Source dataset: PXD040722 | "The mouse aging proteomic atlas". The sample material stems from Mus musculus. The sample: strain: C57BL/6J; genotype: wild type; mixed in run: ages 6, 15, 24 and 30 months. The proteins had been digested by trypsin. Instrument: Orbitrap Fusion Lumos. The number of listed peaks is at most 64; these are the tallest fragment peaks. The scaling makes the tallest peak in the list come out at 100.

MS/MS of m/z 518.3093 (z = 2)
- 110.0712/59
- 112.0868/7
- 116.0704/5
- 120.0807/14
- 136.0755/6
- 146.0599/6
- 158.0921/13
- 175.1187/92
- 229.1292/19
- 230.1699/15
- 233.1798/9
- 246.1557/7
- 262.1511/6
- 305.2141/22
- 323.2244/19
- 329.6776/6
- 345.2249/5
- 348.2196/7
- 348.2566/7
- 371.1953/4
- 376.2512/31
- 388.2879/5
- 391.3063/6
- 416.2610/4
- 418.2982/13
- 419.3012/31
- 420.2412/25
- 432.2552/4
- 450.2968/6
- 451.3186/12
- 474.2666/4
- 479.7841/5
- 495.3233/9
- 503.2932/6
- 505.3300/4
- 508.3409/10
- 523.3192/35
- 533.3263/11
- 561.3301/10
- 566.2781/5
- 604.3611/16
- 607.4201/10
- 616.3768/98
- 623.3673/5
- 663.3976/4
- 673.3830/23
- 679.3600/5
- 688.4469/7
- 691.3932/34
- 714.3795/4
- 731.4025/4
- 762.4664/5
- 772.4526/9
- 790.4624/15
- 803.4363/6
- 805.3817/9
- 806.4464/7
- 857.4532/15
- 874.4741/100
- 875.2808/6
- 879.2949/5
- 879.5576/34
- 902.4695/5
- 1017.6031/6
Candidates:
1. (+304.21)-DLASVAR (65%)
2. (+304.21)-DIASVAR (35%)
Neutral mass: 1034.604 Da
Annotated peaks under the best match:
- 110.0712/59 "unassigned"
- 112.0868/7 "immonium R-NH3"
- 116.0704/5 "unassigned"
- 120.0807/14 "unassigned"
- 136.0755/6 "unassigned"
- 146.0599/6 "unassigned"
- 158.0921/13 "y_1-NH3"
- 175.1187/92 "y_1"
- 229.1292/19 "y_2-NH3"
- 230.1699/15 "unassigned"
- 233.1798/9 "unassigned"
- 246.1557/7 "y_2"
- 262.1511/6 "unassigned"
- 305.2141/22 "cleaved tag"
- 323.2244/19 "unassigned"
- 329.6776/6 "unassigned"
- 345.2249/5 "y_3"
- 348.2196/7 "unassigned"
- 348.2566/7 "unassigned"
- 371.1953/4 "unassigned"
- 376.2512/31 "unassigned"
- 388.2879/5 "unassigned"
- 391.3063/6 "unassigned"
- 416.2610/4 "unassigned"
- 418.2982/13 "unassigned"
- 419.3012/31 "unassigned"
- 420.2412/25 "b_1"
- 432.2552/4 "y_4"
- 450.2968/6 "unassigned"
- 451.3186/12 "unassigned"
- 474.2666/4 "unassigned"
- 479.7841/5 "unassigned"
- 495.3233/9 "unassigned"
- 503.2932/6 "y_5"
- 505.3300/4 "a_2"
- 508.3409/10 "unassigned"
- 523.3192/35 "unassigned"
- 533.3263/11 "b_2"
- 561.3301/10 "unassigned"
- 566.2781/5 "unassigned"
- 604.3611/16 "b_3"
- 607.4201/10 "unassigned"
- 616.3768/98 "y_6"
- 623.3673/5 "unassigned"
- 663.3976/4 "a_4"
- 673.3830/23 "b_4-H2O"
- 679.3600/5 "unassigned"
- 688.4469/7 "unassigned"
- 691.3932/34 "b_4"
- 714.3795/4 "unassigned"
- 731.4025/4 "unassigned"
- 762.4664/5 "a_5"
- 772.4526/9 "b_5-H2O"
- 790.4624/15 "b_5"
- 803.4363/6 "unassigned"
- 805.3817/9 "unassigned"
- 806.4464/7 "unassigned"
- 857.4532/15 "unassigned"
- 874.4741/100 "unassigned"
- 875.2808/6 "unassigned"
- 879.2949/5 "unassigned"
- 879.5576/34 "unassigned"
- 902.4695/5 "unassigned"
- 1017.6031/6 "unassigned"